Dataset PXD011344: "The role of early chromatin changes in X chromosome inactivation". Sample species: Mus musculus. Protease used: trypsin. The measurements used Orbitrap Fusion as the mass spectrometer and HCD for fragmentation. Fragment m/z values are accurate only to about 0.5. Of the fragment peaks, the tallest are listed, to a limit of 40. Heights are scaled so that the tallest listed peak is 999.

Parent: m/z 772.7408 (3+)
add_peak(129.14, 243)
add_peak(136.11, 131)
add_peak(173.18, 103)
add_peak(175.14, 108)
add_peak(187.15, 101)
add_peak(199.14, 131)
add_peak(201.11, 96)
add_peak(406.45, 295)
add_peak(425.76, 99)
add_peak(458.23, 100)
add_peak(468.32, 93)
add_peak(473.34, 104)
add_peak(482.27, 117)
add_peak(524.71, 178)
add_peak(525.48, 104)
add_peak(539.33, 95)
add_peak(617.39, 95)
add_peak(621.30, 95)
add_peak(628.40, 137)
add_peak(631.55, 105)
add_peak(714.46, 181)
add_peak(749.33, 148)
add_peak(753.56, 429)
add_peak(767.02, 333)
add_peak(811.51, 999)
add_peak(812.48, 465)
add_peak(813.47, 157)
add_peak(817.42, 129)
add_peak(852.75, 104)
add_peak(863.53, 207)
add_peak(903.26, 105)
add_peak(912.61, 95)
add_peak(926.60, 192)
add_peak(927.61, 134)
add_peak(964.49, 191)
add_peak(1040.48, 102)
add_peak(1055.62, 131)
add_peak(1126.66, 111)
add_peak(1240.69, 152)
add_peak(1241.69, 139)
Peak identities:
y1 +R 175.14
y3^2+ +VV 187.15
y5 +MI 617.39
y6 +P 714.46
y7 +P 811.51
y7^2+ 406.45
y8 +D 926.60
y9 +E 1055.62
y10 +A 1126.66
y11 +N 1240.69
b4 458.23
b5 +Y 621.30
b7^2+ +KT 425.76
b8^2+ +L 482.27
b11^2+ +INA 631.55
b13^2+ +ED 753.56
y4-H2O 468.32
b6 or y19^3+ 749.33
parent-H2O^3+ 767.02
imm. Y 136.11
y7 isotope 812.48
y8 isotope 927.61
y11 isotope 1241.69
Candidates:
- ARDDYKTLINAEDPPMIVVR, probability 99%
Mods: none; Calculated mass: 2315.1944 Da; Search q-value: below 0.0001; Protein: Ras GTPase-activating-like protein IQGAP1 (Iqgap1, Q9JKF1); Protein positions: 851-870; Species: Mus musculus